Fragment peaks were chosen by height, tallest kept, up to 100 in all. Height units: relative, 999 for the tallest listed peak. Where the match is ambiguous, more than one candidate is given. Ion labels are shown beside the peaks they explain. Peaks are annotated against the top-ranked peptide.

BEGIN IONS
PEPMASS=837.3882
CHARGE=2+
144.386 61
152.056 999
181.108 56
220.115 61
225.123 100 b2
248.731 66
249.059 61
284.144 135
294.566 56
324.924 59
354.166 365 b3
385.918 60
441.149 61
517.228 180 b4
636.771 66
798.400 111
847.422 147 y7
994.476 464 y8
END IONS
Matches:
#1 (-17.03)-QIEYYFSEENLQK (90%)
Formula: C77H108N16O26
Calculated mass: 1672.7621 Da
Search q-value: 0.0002
Species: Caenorhabditis elegans
Measured neutral mass: 1672.762 Da

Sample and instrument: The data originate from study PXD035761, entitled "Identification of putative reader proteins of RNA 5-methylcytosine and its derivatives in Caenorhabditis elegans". The specimen is from Caenorhabditis elegans. The sample: material: whole worm lysate, RNA bait pulldown; time: gravid adult; medium: NGM plates with E. coli HB101. The sample was digested using trypsin. Acquisition was done on Q Exactive. These are deconvoluted peaks, so an ion of higher charge, the precursor included, can appear at its 1+ m/z.